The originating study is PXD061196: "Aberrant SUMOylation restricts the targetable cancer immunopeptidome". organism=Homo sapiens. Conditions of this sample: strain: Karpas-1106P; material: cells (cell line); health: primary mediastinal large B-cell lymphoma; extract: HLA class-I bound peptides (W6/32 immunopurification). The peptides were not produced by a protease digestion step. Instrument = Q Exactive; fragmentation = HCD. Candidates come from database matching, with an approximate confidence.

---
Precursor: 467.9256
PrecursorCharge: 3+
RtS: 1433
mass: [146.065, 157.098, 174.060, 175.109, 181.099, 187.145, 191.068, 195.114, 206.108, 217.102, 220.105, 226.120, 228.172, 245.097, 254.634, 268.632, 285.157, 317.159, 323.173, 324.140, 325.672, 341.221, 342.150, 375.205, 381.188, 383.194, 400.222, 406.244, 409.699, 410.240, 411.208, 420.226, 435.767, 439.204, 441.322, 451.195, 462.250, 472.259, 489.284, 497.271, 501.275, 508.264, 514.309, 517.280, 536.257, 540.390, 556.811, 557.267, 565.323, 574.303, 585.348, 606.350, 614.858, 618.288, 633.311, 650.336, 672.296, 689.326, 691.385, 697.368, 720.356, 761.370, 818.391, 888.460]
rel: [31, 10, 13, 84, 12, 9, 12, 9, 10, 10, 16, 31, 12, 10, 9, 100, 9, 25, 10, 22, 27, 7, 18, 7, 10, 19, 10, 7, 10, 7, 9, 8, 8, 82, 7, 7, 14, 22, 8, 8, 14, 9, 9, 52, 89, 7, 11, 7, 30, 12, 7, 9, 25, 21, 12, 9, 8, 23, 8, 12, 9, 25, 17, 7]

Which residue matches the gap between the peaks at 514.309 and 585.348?
Delta = 71.039; match: alanine (A) (residue mass 71.037).

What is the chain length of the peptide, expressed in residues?
Its length is 13 residues.

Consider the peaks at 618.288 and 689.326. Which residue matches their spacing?
The residue mass of alanine (A) is 71.037, which matches the gap of 71.038.

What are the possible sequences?
[Acetyl]-MVKLAKAGKNQGD (confidence 0.99)

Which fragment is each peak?
ion	m/z
a1	146.065
b1	174.060
y2	191.068
y12+++	410.240
internal KLAK	441.322
precursor-NH3+++	462.250
y10++	501.275
b4	514.309
y11-NH3++	556.811
y11++	565.323
b5	585.348
b11++	606.350
y12++	614.858
y6	618.288
y7-NH3	672.296
y7	689.326
y9	888.460